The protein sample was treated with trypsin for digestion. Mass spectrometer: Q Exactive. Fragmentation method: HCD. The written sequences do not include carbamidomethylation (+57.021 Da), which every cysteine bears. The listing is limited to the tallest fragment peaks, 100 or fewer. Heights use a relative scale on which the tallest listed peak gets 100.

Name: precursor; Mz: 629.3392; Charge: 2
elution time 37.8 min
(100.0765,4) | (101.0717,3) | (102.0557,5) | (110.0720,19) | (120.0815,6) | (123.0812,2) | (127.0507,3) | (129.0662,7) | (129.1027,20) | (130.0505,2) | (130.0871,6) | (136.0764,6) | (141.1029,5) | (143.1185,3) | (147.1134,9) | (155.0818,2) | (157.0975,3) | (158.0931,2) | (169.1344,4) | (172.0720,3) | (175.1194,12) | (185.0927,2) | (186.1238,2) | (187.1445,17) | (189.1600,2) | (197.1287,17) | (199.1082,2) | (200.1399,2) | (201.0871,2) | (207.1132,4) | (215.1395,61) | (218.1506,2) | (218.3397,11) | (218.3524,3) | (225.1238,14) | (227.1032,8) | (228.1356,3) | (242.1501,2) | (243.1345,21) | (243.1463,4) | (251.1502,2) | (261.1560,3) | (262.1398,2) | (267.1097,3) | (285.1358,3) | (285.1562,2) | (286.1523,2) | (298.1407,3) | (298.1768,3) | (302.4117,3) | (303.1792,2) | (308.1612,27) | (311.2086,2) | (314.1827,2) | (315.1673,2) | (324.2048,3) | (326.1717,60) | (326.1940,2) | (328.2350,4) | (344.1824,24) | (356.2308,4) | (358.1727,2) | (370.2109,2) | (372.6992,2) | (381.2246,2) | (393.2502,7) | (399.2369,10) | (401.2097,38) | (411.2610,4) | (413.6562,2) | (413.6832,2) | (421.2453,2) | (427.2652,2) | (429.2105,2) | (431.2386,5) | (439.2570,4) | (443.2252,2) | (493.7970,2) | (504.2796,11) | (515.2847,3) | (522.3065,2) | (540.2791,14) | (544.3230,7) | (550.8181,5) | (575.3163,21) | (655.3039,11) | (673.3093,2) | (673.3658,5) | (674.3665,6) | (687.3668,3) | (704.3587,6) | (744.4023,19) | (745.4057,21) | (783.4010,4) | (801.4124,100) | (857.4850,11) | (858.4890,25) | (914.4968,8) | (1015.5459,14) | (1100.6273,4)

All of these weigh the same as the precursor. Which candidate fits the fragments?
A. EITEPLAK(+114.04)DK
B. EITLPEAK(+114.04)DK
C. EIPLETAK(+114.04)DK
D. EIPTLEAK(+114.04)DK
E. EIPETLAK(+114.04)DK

Answer: B
b and y ions with a match: 8 for A, 11 for B, 6 for C, 7 for D and 6 for E.

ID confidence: 0.99
Peak identities:
* 147.1134 = y1
* 262.1398 = y2
* 504.2796 = y3
* 575.3163 = y4
* 704.3587 = y5
* 801.4124 = y6
* 401.2097 = y6++
* 914.4968 = y7
* 1015.5459 = y8
* 243.1345 = b2
* 344.1824 = b3
* 129.1027 = y1-H2O
* 130.0871 = y1-NH3
* 783.4010 = y6-H2O
* 225.1238 = b2-H2O
* 326.1717 = b3-H2O
* 439.2570 = b4-H2O
* 102.0557 = a1
* 215.1395 = a2
* 199.1082 = int(PE-CO)
* 201.0871 = int(EA)
* 227.1032 = int(PE)
* 298.1407 = int(PEA)
* 314.1827 = int(AK(+114.04))
* 358.1727 = int(K(+114.04)D)
* 429.2105 = int(AK(+114.04)D)
* 443.2252 = int(EAK(+114.04))
* 540.2791 = int(PEAK(+114.04))
* 655.3039 = int(PEAK(+114.04)D)